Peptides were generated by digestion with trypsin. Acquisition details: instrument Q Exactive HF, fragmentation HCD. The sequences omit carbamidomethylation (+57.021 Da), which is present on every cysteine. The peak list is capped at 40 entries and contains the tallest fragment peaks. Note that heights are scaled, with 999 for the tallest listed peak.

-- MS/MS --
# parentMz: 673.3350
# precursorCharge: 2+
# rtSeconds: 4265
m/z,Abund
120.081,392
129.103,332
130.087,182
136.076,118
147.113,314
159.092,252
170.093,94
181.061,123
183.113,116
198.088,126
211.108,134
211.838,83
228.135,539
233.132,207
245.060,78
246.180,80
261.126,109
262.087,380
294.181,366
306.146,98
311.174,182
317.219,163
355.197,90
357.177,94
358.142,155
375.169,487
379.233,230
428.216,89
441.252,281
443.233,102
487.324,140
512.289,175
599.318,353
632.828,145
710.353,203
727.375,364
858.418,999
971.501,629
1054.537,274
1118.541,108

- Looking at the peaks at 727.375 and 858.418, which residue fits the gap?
  gap=131.043; residue=methionine (M); residue mass=131.040

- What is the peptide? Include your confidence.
  #1 INM[+15.9949]IMQSAFFK 99%

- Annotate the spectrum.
  y1 at 147.113; y2 at 294.181; y3 at 441.252; y4 at 512.289; y5 at 599.318; y6 at 727.375; y7 at 858.418; y8 at 971.501; y9 at 1118.541; b2 at 228.135; b3 at 375.169; y1-H2O at 129.103; y1-NH3 at 130.087; y6-NH3 at 710.353; y9-CH4SO at 1054.537; b2-NH3 at 211.108; b3-CH4SO at 311.174; b3-NH3 at 358.142; int. M[+15.9949]I-CO at 233.132; int. M[+15.9949]I at 261.126; int. NM[+15.9949] at 262.087; int. SAF at 306.146; Imm-F at 120.081

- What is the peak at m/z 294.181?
  mz=294.181; ion=y2; description=the last 2 residues (FK), charge 1+

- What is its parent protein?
  Pyruvate:ferredoxin oxidoreductase (pfo, Q183B6), residues 557 to 567.